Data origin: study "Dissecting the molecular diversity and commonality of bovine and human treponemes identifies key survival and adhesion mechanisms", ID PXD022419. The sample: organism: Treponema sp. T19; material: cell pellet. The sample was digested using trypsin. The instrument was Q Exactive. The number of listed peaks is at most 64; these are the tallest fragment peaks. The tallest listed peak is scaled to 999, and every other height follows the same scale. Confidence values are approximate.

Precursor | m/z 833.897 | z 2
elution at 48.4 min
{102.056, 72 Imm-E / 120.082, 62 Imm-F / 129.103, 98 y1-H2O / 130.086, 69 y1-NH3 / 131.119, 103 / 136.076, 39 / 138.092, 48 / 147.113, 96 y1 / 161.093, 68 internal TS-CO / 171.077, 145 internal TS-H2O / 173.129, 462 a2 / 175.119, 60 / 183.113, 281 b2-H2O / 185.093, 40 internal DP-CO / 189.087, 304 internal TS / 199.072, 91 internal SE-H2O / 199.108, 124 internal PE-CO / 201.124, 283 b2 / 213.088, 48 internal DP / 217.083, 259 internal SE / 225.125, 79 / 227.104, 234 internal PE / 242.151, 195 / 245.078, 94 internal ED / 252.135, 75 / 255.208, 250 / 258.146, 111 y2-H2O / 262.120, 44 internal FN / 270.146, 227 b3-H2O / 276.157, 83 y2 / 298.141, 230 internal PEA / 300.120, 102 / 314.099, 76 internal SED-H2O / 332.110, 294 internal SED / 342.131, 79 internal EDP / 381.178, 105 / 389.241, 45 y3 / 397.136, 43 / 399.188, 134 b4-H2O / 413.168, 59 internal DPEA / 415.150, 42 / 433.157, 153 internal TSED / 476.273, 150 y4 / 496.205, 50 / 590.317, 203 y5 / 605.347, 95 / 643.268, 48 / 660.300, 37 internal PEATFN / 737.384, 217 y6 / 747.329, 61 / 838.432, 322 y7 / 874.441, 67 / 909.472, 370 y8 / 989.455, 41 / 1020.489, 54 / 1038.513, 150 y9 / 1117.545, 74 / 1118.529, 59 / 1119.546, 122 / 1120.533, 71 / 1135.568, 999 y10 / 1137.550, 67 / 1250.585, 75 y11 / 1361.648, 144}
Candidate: VTSEDPEATFNSLEK (secure, 99%)
Intensity explained: 77%
Backbone bonds with an ion: 12 of 14
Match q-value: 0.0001
Protein: Chaperone protein ClpB (clpB, A0AA87TF51)
Residues: 149-163
Measured neutral mass: 1665.779 Da
Residues whose order the peaks leave open: V1-T2, S3-E4